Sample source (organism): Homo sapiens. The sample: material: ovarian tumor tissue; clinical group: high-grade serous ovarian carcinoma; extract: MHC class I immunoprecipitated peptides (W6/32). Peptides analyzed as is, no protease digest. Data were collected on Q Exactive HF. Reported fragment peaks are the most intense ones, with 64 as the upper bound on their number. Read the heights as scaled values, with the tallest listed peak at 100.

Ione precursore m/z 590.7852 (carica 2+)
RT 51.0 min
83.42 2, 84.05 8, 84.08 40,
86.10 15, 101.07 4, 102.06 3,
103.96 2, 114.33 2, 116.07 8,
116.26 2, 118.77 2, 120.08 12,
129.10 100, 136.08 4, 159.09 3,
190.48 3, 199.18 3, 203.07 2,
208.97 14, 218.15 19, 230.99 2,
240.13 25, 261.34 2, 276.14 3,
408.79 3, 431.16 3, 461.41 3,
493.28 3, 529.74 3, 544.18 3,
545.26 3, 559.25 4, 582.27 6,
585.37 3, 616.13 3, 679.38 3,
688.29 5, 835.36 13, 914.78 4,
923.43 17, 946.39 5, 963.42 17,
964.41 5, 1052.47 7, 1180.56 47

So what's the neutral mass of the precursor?
Multiplying (m/z − 1.00728) by 2 gives a neutral mass of 1179.556 Da.

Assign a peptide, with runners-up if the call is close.
KEWDEFQKA - 0.99

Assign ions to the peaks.
218.15: y2
493.28: y4
923.43: y7
1052.47: y8
559.25: b4
688.29: b5
835.36: b6
963.42: b7
240.13: b2-H2O
946.39: b7-NH3
582.27: precursor-NH3 2+
1180.56: precursor
431.16: EWD internal
84.05: imm E-H2O
84.08: imm K-NH3
101.07: imm Q
102.06: imm E
120.08: imm F
159.09: imm W

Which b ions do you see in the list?
b4, b5, b6 and b7.

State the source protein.
Zinc finger protein 830 (ZNF830, Q96NB3), residues 272 to 280.